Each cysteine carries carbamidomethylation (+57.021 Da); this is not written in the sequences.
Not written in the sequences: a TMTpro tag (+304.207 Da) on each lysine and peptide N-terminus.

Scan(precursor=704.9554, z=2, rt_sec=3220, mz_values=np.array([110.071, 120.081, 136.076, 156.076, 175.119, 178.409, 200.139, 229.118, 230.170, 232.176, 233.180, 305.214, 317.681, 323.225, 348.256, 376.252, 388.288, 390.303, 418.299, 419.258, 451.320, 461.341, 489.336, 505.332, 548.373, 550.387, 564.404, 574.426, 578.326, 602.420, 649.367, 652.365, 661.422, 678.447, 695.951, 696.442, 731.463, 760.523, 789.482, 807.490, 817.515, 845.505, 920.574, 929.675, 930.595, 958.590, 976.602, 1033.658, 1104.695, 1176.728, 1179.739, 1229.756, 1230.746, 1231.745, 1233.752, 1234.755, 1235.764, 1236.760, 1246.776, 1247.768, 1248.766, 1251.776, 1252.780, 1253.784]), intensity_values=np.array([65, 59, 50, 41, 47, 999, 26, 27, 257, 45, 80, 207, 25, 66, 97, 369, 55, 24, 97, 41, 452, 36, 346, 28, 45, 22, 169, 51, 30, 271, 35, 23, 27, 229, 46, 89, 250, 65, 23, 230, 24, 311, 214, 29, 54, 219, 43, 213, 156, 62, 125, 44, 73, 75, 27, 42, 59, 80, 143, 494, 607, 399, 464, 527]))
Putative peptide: ALLENLK
Estimated probability: 0.85
Next best: ALLENIK (prob. 0.05); AIIENLK (prob. 0.05)
I/L variants: identical fragment masses.
Chemical formula: C52[13C]14H115N11[15N]4O17
Bond coverage: 6 of 6
Stretches of unproven order: none
Explained peaks, taking the likeliest candidate:
305.214	whole tag
348.256	a1
376.252	b1
451.320	y1
461.341	a2
489.336	b2
564.404	y2
574.426	a3
602.420	b3
661.422	y3-NH3
678.447	y3
695.951	precursor-H2O++
696.442	precursor-NH3++
731.463	b4
789.482	y4-H2O
807.490	y4
817.515	a5
845.505	b5
920.574	y5
930.595	a6
958.590	b6
1033.658	y6

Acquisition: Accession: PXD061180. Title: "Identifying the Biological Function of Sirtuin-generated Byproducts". In terms of species, the sample is from Homo sapiens. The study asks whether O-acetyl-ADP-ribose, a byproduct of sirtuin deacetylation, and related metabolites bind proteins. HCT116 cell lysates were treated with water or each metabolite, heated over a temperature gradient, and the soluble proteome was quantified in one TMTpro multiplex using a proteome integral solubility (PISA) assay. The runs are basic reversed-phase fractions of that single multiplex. The sample: strain: HCT116; material: cell lysate; extract: soluble fraction after 48-58 °C heat gradient; multiplexed treatments: water control, O-acetyl-ADP-ribose, ADP-ribose, nicotinamide, NAD, AMP (1 mM each). Enzymatic digestion was performed using trypsin. Fragmentation: HCD; instrument: Orbitrap Fusion Lumos.